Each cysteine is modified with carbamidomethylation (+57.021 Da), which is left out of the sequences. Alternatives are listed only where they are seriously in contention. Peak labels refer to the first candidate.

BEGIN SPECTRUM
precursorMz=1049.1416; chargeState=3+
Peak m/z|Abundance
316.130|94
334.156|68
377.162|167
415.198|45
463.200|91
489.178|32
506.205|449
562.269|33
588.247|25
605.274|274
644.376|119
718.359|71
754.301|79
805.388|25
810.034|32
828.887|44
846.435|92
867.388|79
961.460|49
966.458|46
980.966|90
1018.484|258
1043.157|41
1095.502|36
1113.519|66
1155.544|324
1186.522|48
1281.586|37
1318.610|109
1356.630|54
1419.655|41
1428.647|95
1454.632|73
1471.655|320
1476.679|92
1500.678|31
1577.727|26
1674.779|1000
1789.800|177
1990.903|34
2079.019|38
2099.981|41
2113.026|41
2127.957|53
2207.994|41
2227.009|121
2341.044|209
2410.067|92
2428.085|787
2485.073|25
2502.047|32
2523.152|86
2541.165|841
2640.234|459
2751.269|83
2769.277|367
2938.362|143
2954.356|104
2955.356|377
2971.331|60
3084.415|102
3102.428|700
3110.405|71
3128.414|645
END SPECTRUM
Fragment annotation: [(644.376, "y5"), (846.435, "y7 +SD"), (961.460, "y8 +D"), (1018.484, "y9 +G"), (1155.544, "y10 +H"), (1318.610, "y11 +Y"), (1419.655, "y12 +T"), (1476.679, "y13 +G"), (1577.727, "y14 +T"), (1674.779, "y15 +P"), (1789.800, "y16 +D"), (1113.519, "y20^2+"), (2341.044, "y21 +D"), (2428.085, "y22 +S"), (2541.165, "y23 +I"), (2640.234, "y24 +V"), (2769.277, "y25 +E"), (2955.356, "y26 +W"), (377.162, "b2 +(+43.01)-FW"), (506.205, "b3 +E"), (605.274, "b4 +V"), (718.359, "b5 +I"), (805.388, "b6 +S"), (1186.522, "b9 +DEH"), (1356.630, "b11 +GI"), (1471.655, "b12 +D"), (1990.903, "b17"), (2127.957, "b18 +H"), (2502.047, "b22"), (1428.647, "b25^2+ +LQL"), (2971.331, "b26 +D"), (828.887, "y15-H2O^2+"), (2207.994, "y20-H2O"), (2410.067, "y22-H2O"), (2523.152, "y23-H2O"), (2751.269, "y25-H2O"), (316.130, "internal WE"), (415.198, "internal WEV")]
Leading candidate: (+43.01)-FWEVISDEHGIDPTGTYHGDSDLQLDR
Chance of being right: 85%
Modified residues: carbamylation on the N-terminus
Calculated mass: 3144.4061 Da
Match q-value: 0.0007
Source protein: Tubulin beta chain (TUBB, P07437)
Residues: 20-46
Observed mass: 3144.403 Da
Stretches of unproven order: E8-H9, G10-I11, S21-D22, L23-L25

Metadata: Sample species: Homo sapiens. Digestion of the proteins employed trypsin. The experiment used Orbitrap Exploris 480 as its mass spectrometer. Fragment peaks have been charge-reduced to 1+ wherever their charge could be determined.